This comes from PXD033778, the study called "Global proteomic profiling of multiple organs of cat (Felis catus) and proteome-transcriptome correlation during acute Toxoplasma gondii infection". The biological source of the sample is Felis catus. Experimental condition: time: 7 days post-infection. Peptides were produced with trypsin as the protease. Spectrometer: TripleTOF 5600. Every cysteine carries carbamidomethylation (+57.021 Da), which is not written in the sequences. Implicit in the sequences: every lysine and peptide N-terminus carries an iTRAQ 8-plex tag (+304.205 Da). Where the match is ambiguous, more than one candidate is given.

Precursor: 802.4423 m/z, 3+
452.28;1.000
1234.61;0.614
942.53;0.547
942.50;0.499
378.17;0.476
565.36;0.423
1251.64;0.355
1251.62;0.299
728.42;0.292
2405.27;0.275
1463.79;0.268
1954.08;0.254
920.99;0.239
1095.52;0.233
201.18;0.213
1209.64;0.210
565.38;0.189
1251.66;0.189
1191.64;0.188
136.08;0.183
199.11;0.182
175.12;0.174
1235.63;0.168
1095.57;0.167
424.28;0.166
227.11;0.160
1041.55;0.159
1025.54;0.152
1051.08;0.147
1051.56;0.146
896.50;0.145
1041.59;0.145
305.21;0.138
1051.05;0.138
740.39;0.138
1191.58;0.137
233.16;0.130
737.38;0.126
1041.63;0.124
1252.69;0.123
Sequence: FIYVDVLPEEAAGPARPTR (0.99)
Mods: only the fixed ones | Precursor mass error: -0.3 ppm | Bonds covered: 9 of 18 | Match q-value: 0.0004 | Source protein: SAM and SH3 domain containing 3 (SASH3, A0ABI7W1P8) | Position in protein: 282-300 | Species: Felis catus | Observed mass: 2404.305 Da | Stretches of unproven order: V4-D5, P8-E9, A11-T18
Ions assigned:
* 452.28 = b1+
* 1234.61 = y12-NH3+
* 942.53 = b5+
* 378.17 = internal-YVD
* 565.36 = b2+
* 1251.64 = y12+
* 728.42 = b3+
* 1463.79 = y14+
* 1954.08 = y18+
* 920.99 = y17++
* 136.08 = imm. Y
* 199.11 = internal-PT
* 175.12 = y1+
* 424.28 = a1+
* 1025.54 = y10+
* 896.50 = y9+
* 1041.59 = b6+
* 305.21 = cleaved tag